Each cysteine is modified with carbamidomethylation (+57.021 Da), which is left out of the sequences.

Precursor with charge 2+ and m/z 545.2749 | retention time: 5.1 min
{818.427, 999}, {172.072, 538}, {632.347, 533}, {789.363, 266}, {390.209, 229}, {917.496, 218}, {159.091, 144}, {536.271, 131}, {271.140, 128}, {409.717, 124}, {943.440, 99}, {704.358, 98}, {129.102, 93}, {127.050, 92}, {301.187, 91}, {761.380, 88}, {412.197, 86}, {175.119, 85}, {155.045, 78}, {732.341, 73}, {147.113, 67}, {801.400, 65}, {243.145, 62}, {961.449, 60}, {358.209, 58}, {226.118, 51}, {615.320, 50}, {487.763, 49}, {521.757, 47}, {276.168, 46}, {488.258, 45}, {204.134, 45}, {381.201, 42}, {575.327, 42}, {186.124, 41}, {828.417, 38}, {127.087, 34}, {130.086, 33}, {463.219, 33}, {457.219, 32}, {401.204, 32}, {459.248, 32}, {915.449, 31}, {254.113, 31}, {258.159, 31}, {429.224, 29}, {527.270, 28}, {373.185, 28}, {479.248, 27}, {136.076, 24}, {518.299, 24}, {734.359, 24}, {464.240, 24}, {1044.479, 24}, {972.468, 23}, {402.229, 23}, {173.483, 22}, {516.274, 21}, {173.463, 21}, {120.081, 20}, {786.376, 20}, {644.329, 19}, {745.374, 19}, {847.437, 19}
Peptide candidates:
1. GGGDR(+28.03)GGFGPGK [probable]
PTMs: dimethylation on R5; Formula: C46H72N16O15; Share of listed intensity explained: 30%; Order not shown by the fragments: R5-F8
Peak annotations:
- y1 +K, 147.113
- y2 +G, 204.134
- y3 +P, 301.187
- y4 +G, 358.209
- y8++, 402.229
- y10++ +GD, 488.258
- b3 +GGG, 172.072
- b8, 732.341
- b9 +G, 789.363
- b11 +PG, 943.440
- y1-H2O, 129.102
- y1-NH3, 130.086
- y2-H2O, 186.124
- y10-H2O++, 479.248
- b11-H2O++, 463.219
- a11, 915.449
- p-H2O++, 536.271
- immonium F, 120.081

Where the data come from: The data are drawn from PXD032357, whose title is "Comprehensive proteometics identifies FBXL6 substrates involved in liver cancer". The sample comes from Mus musculus. Recorded for this sample: material: liver tissue; health: normal tissue. Cleavage enzyme: trypsin. The fragmentation method was HCD, and the measurements were made on Orbitrap Fusion.